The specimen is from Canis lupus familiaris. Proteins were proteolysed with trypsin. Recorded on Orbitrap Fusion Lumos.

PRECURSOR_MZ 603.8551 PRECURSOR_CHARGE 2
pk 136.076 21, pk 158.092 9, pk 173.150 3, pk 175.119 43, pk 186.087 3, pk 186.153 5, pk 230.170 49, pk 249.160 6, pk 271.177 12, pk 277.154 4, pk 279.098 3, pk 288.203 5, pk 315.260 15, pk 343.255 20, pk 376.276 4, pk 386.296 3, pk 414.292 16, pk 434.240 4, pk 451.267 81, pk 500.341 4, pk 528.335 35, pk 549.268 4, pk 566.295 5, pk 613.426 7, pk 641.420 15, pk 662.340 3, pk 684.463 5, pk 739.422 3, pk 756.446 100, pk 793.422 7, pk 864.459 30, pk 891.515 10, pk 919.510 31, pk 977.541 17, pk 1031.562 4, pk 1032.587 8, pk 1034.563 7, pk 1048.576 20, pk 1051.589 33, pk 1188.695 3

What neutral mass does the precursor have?
Neutral mass: 1205.696 Da; formula: (m/z − 1.00728) × 2.

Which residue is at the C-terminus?
R = arginine.

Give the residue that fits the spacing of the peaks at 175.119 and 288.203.
Gap: 113.084 | Match: leucine or isoleucine (L/I) | Residue mass: 113.084

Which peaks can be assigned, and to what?
175.119,y1
288.203,y2
451.267,y3
566.295,y4
793.422,y6
864.459,y7
343.255,b1
414.292,b2
528.335,b3
641.420,b4
756.446,b5
919.510,b6
1032.587,b7
158.092,y1-NH3
271.177,y2-NH3
434.240,y3-NH3
549.268,y4-NH3
739.422,b5-NH3
315.260,a1
386.296,a2
500.341,a3
613.426,a4
891.515,a6
186.087,int(AN)
249.160,int(YL-CO)
277.154,int(YL)
279.098,int(DY)
136.076,Imm-Y
230.170,cleaved tag

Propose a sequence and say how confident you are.
[TMT6plex]-LANIDYLR
ID confidence: very high, 99%

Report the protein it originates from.
non-specific serine/threonine protein kinase (MAST4, A0A8I3NJ64), residues 1716 to 1723 (not unique: other genes encoding it, 6).

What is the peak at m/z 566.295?
It is y4 at m/z 566.295: the last 4 residues (DYLR), charge 1+.

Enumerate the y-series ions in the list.
y1, y2, y3, y4, y6 and y7.

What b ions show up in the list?
b1, b2, b3, b4, b5, b6 and b7.